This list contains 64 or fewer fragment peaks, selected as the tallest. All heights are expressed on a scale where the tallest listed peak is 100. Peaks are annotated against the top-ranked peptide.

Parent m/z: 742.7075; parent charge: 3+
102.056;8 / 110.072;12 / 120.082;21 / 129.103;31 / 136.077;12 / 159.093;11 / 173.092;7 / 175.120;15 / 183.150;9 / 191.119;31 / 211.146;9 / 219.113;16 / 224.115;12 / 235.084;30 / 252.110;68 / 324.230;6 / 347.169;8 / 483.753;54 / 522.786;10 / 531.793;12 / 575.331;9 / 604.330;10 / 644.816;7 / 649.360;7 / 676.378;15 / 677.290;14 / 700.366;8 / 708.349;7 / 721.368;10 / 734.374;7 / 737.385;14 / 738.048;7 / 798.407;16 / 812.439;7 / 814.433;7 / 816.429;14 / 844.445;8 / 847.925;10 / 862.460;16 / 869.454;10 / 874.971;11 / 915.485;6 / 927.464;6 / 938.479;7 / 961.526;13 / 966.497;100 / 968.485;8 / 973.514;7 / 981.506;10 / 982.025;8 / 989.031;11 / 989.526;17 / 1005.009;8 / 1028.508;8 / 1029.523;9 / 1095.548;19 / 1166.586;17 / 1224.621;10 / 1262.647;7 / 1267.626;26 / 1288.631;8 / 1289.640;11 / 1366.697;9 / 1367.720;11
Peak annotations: imm(F) = 120.082; imm(Y) = 136.077; y1 = 175.120; a2 = 191.119; b2 = 219.113; y10^2+ = 644.816; y5 = 649.360; p-CH4SO^3+ = 721.368; y12^2+ = 737.385; y6 = 812.439; y7 = 927.464; b9 = 938.479; y8 = 1028.508; y10 = 1288.631; y10 M+1 = 1289.640
Possible identities: {"AFADKYGGKPYTDYLTM(ox)LR": "high"}
Modified residues: oxidation on M17 | Calculated mass: 2225.0827 Da | Precursor mass error: +8.1 ppm | Intensity explained: 19% | Backbone bonds with an ion: 8 of 18 | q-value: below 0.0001 | Source protein: Myo-inositol 2-dehydrogenase (DEACI_0262, A0A8S0XAA5) | Protein positions: 49-67 | Residues whose order the peaks leave open: A1-F2, A3-G7, G8-K9, P10-Y11, L15-L18
Probably co-isolated: NHPLLTWVTAEPAGHNAMLR (3+), giving b2 = 252.110; b5 = 575.331; y5 = 604.330; b6 = 676.378; y7 = 798.407; b7 = 862.460; b8 = 961.526; y9 = 966.497; y10 = 1095.548; y11 = 1166.586; y12 = 1267.626; y13 = 1366.697

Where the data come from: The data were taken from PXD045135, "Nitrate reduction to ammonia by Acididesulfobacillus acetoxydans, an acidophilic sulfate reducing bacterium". The sample was obtained from Acididesulfobacillus acetoxydans. Sample details: strain: DSM 29876; material: cells; medium: anoxic basal medium with glycerol and yeast extract; time: mid-exponential phase; treatment: nitrate as electron acceptor (20 mM nitrate). The digestion used trypsin. The measurements used Orbitrap Exploris 480 as the mass spectrometer and HCD for fragmentation.